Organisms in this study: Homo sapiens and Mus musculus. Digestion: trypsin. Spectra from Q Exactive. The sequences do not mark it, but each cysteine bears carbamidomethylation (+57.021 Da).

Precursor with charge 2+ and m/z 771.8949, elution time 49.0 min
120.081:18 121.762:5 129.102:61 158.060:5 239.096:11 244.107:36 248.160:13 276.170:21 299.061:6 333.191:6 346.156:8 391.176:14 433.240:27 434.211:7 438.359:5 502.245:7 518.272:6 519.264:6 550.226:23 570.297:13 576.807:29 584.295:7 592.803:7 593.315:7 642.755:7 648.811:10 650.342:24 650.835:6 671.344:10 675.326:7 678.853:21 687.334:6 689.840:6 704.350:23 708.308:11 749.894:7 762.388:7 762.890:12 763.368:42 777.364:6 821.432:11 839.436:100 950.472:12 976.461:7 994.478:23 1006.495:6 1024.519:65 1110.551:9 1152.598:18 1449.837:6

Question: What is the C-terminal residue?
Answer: Lysine, i.e. K.

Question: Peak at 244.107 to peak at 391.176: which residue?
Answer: Taking the difference yields 147.069, in agreement with phenylalanine (F), residue mass 147.068.

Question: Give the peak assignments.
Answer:
248.160,y2 +TK
433.240,y4 +GQ
570.297,y5 +H
671.344,y6 +T
839.436,y8 +PA
1024.519,y10 +GQ
1152.598,y11 +K
576.807,y11²⁺
650.342,y12²⁺ +F
678.853,y13²⁺ +G
244.107,b2 +WG
391.176,b3 +F
519.264,b4 +K
704.350,b6 +GQ
1110.551,b10
129.102,y1-H2O
821.432,y8-H2O
950.472,y9-NH3
1006.495,y10-H2O
502.245,b4-NH3
689.840,b13-H2O²⁺
762.890,p-H2O²⁺
276.170,FK internal
333.191,GFK internal
120.081,immonium F

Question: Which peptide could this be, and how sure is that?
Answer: WGFKGQPATHGQTK
Confidence: 99%

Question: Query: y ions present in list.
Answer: y2, y4, y5, y6, y8, y10, y11, y12 and y13.